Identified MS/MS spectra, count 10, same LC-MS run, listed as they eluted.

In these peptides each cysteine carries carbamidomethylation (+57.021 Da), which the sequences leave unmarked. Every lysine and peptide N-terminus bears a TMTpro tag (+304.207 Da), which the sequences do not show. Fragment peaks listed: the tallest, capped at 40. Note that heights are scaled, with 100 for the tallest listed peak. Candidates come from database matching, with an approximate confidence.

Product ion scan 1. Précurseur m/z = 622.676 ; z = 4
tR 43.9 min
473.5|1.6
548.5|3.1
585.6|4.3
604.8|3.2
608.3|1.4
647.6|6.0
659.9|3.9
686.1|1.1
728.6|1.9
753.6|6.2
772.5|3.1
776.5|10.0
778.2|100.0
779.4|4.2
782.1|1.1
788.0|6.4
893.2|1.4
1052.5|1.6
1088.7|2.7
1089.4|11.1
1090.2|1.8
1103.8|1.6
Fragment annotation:
- y2, 548.5
- y6^2, 659.9
- b2^2, 585.6
- b5^3, 604.8
- b6^3, 647.6
Best match: KKPLKQPK
Match confidence: probable
Modifications: only the fixed ones | Formula: C85[13C]35H208N18[15N]10O25

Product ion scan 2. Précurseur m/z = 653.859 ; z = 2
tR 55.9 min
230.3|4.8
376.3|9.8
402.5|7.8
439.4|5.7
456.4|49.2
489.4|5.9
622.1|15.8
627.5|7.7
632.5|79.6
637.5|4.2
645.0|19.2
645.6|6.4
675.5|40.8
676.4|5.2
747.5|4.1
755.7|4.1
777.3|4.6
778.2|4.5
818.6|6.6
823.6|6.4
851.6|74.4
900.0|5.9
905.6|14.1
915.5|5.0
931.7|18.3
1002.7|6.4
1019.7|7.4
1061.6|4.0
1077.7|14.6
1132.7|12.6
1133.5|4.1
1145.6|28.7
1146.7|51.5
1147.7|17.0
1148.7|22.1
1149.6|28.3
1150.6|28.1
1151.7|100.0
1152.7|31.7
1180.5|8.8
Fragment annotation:
- y4, 456.4
- y8, 915.5
- b5, 851.6
- b7, 1061.6
- b8, 1132.7
- y4-NH3, 439.4
- a3, 637.5
- a5, 823.6
- p-H2O^2, 645.0
- b8 13C, 1133.5
Best match: SCLGEPLAR
Match confidence: confident
Modifications: only the fixed ones | Formula: C49[13C]7H96N14[15N]2O17S

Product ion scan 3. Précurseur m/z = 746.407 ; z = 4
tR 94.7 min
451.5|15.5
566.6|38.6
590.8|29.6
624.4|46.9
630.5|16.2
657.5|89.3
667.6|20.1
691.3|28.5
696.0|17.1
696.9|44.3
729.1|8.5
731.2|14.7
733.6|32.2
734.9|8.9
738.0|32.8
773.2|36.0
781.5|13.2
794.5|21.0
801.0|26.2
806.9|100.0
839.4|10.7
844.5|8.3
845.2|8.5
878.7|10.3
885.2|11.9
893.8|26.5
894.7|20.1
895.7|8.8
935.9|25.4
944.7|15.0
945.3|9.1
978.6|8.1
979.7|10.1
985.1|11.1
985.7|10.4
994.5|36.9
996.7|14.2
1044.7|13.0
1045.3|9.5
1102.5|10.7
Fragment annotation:
- y1, 451.5
- y2, 566.6
- y3, 667.6
- y4, 781.5
- y5, 895.7
- y6, 996.7
- b9^2, 696.0
- b14^2, 944.7
- b15^2, 994.5
- b16^2, 1044.7
- b13-H2O^2, 885.2
- b15-H2O^2, 985.1
Best match: EIYFHGEPIPVTVTVTNNTDK
Match confidence: confident
Modifications: only the fixed ones | Formula: C123[13C]14H214N28[15N]4O41

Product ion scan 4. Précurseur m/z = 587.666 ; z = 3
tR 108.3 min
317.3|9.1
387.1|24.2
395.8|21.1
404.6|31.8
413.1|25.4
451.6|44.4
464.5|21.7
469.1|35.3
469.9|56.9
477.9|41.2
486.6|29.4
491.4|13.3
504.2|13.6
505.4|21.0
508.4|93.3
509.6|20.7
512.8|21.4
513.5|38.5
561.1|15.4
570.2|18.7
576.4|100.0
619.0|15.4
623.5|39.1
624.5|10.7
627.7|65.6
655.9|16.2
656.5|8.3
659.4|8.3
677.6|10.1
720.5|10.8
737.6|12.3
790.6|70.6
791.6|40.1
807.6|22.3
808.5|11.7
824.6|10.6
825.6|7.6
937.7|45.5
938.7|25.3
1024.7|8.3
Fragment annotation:
- y2, 508.4
- y3, 623.5
- y4, 737.6
- y5, 824.6
- y5^2, 413.1
- y6^2, 486.6
- b1, 491.4
- b3, 677.6
- b4, 790.6
- b5, 937.7
- b6, 1024.7
- b6^2, 512.8
- b7^2, 570.2
- b8^2, 627.7
- b9^2, 655.9
- y4-NH3, 720.5
- y5-NH3, 807.6
- b7-H2O^2, 561.1
- y2 13C, 509.6
- y3 13C, 624.5
- b4 13C, 791.6
- y5-NH3 13C, 808.5
- b5 13C, 938.7
Best match: WVSIFSNDGK
Match confidence: confident
Modifications: only the fixed ones | Formula: C69[13C]14H127N15[15N]4O22

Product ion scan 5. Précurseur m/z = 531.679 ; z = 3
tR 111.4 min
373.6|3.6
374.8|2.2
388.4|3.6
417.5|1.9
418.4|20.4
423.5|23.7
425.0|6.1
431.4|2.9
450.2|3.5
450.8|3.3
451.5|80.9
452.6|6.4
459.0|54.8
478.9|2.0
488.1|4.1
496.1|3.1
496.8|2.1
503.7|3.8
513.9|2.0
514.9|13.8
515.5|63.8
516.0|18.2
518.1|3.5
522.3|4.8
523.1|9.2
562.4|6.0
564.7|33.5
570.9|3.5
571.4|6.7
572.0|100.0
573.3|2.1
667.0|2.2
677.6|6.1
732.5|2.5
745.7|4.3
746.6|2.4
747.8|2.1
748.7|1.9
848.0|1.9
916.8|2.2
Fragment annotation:
- y1, 451.5
- y2, 564.7
- y3, 677.6
- y4, 748.7
- y5^2, 431.4
- y6^2, 488.1
- b4, 732.5
- b5^2, 423.5
- b6, 916.8
- b6^2, 459.0
- b7^2, 515.5
- b8^2, 572.0
- y1 13C, 452.6
Best match: NEALIALLK
Match confidence: confident
Modifications: only the fixed ones | Formula: C61[13C]14H131N13[15N]4O19

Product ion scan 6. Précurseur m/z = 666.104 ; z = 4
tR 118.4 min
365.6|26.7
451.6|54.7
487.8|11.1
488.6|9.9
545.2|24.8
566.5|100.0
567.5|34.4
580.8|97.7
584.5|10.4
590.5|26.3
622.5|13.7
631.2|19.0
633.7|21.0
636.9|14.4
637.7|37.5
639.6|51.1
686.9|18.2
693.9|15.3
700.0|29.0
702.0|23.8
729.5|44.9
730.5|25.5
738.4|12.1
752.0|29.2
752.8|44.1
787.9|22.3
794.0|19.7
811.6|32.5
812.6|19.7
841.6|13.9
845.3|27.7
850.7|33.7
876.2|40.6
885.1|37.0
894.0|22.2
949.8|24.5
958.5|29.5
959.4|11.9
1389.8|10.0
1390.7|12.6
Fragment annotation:
- y1, 451.6
- y2, 566.5
- y3, 729.5
- y3^2, 365.6
- y8^2, 636.9
- y10^2, 752.0
- y11^2, 787.9
- b4, 811.6
- b8^2, 631.2
- b9, 1389.8
- b13^2, 894.0
- y2 13C, 567.5
- y3 13C, 730.5
- b4 13C, 812.6
Best match: LETYYNATEPVISFYDK
Match confidence: confident
Modifications: only the fixed ones | Formula: C112[13C]14H187N21[15N]4O37

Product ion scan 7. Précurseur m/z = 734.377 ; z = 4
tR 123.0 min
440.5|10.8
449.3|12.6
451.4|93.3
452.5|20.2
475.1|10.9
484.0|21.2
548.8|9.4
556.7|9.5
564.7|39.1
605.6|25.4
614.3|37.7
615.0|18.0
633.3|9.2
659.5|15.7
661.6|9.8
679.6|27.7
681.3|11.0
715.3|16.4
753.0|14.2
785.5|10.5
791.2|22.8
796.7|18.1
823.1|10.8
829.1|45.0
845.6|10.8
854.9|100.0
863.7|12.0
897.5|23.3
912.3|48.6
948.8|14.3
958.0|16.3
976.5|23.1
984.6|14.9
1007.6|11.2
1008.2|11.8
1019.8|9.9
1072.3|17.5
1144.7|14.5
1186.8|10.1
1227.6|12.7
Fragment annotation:
- y1, 451.4
- y2, 564.7
- y3, 679.6
- y12^2, 854.9
- y13^2, 912.3
- y14^2, 976.5
- y15^2, 1019.8
- b5, 897.5
- b6, 984.6
- b8, 1227.6
- b8^2, 614.3
- b14^2, 958.0
- b15^2, 1007.6
- b16^2, 1072.3
- y12-H2O^2, 845.6
- y1 13C, 452.5
Best match: DFNDTSQDPDFTQVVELDLK
Match confidence: probable
Modifications: only the fixed ones | Formula: C117[13C]14H202N26[15N]4O45

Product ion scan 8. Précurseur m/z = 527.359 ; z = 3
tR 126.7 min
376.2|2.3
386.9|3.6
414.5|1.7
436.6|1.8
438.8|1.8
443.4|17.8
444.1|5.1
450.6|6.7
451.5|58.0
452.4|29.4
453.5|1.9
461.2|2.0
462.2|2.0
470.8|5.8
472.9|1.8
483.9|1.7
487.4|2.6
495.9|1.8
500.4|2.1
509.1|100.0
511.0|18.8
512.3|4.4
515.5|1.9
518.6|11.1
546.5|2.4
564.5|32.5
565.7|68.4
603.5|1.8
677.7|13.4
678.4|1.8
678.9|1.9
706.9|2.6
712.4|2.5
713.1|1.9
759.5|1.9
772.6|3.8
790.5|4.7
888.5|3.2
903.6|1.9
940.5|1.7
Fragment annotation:
- y1, 451.5
- y2, 564.5
- y3, 677.7
- b7^2, 509.1
- b8^2, 565.7
- y2-H2O, 546.5
- b6-H2O^2, 443.4
Best match: TLLASILLK
Match confidence: probable
Modifications: only the fixed ones | Formula: C62[13C]14H136N12[15N]4O18

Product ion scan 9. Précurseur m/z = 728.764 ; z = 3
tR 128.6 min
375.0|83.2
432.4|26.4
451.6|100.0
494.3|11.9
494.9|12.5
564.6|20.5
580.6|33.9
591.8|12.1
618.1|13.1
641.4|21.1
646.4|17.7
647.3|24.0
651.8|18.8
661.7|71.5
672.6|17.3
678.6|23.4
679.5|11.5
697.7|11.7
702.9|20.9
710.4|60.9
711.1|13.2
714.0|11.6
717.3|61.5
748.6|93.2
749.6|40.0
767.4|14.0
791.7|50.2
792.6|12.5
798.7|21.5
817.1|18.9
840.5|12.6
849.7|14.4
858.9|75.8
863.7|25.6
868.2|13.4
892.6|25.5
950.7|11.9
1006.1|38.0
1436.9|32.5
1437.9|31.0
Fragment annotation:
- y1, 451.6
- y2, 564.6
- y3, 651.8
- y4, 748.6
- y4^2, 375.0
- y5, 863.7
- y5^2, 432.4
- y6, 950.7
- y9^2, 647.3
- y10^2, 697.7
- b3, 678.6
- b4, 791.7
- b5, 892.6
- b6, 1006.1
- b8^2, 618.1
- b9^2, 661.7
- b10, 1436.9
- b11^2, 767.4
- b10-H2O^2, 710.4
- b13-H2O^2, 858.9
- b3 13C, 679.5
- y4 13C, 749.6
- b4 13C, 792.6
- b10 13C, 1437.9
Best match: IFLITLDNSDPSLK
Match confidence: confident
Modifications: only the fixed ones | Formula: C88[13C]14H168N18[15N]4O29

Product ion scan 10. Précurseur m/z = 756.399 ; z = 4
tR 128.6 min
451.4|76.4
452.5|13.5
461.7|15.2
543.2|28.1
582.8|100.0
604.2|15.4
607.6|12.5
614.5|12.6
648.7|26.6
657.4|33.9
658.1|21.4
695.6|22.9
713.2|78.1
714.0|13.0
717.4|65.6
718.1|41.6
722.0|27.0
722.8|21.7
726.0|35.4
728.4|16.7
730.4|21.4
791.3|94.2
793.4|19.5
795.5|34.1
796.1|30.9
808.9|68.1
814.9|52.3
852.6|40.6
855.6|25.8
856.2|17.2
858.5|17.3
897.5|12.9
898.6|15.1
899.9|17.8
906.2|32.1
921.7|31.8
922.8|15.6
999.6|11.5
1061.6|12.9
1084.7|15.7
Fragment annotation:
- y1, 451.4
- y3, 695.6
- y10^2, 717.4
- y11^2, 791.3
- y12^2, 855.6
- y13^2, 906.2
- b6, 921.7
- b7, 1084.7
- b10^2, 722.0
- b11^2, 795.5
- b10-H2O^2, 713.2
- y1 13C, 452.5
- b6 13C, 922.8
Best match: DFLLGAYQTEFPEGPTEQLMK
Match confidence: confident
Modifications: only the fixed ones | Formula: C126[13C]14H214N26[15N]4O41S

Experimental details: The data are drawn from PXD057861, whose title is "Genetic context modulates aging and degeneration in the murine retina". The sample originates from Mus musculus. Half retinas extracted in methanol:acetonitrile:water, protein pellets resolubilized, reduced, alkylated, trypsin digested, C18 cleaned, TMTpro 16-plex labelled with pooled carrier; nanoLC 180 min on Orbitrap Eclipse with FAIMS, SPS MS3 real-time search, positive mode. Protein cleavage by trypsin. Spectra from Orbitrap Eclipse, fragmentation method CID. Fragment masses are of low resolution, good to about 0.5 m/z.